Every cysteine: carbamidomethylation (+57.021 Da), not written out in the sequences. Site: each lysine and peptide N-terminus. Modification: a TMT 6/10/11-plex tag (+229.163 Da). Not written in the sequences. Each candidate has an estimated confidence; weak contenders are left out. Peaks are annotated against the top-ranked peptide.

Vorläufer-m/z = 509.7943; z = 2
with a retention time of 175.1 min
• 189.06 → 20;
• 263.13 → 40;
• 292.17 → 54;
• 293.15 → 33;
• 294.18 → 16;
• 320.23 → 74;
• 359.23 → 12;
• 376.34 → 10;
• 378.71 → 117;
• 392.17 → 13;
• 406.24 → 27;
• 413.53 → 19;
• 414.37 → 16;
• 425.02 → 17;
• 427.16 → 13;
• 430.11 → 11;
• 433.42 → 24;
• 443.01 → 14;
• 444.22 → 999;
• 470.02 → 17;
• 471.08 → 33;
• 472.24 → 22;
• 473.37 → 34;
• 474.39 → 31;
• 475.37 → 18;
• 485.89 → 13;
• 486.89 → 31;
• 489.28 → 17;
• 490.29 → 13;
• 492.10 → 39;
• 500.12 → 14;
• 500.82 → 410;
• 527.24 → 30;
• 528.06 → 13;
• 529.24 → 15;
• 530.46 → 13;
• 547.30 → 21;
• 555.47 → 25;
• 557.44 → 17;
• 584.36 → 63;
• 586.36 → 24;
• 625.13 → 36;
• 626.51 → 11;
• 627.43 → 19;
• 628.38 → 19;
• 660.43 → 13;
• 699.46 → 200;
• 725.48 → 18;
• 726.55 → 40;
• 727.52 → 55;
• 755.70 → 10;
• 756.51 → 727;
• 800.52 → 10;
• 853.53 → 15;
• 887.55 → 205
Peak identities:
y2 +ML: 263.13
y3 +G: 320.23
y4 +L: 433.42
y6 +GG: 547.30
b4: 586.36
b5 +L: 699.46
b6 +G: 756.51
b7 +M: 887.55
a2: 444.22
precursor-H2O²⁺: 500.82
Peptide call: ELGGLGML (prob. 99%)
Molecular formula: C42[13C]4H80N9[15N]O13S
Calculated mass: 1017.5732 Da
Cleavages seen: 5 of 7
Protein: Pre-mRNA-processing-splicing factor 8 (PRPF8, Q6P2Q9)
Position in protein: 1321-1328
Protein's organism: Homo sapiens
Measured neutral mass: 1017.574 Da
Specificity: one end was not made by the enzyme
Stretches of unproven order: E1-L2

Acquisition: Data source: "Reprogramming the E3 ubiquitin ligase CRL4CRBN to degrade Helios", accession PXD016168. Sample: Homo sapiens. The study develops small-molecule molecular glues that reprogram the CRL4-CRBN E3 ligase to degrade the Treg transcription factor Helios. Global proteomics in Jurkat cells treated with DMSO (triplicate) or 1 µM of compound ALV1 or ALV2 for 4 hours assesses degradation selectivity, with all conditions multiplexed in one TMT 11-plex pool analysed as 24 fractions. Sample details: run type: fraction series; strain: Jurkat; material: cells; health: T-cell acute lymphoblastic leukemia cell line; time: 4 hours; tmt channels: vehicle (DMSO) x3, ALV1 1 µM, ALV2 1 µM; fraction: 10. Enzyme: trypsin. Spectra were acquired by CID fragmentation; the instrument was Orbitrap Fusion Lumos. MS2 resolution: low (0.5 m/z tolerance).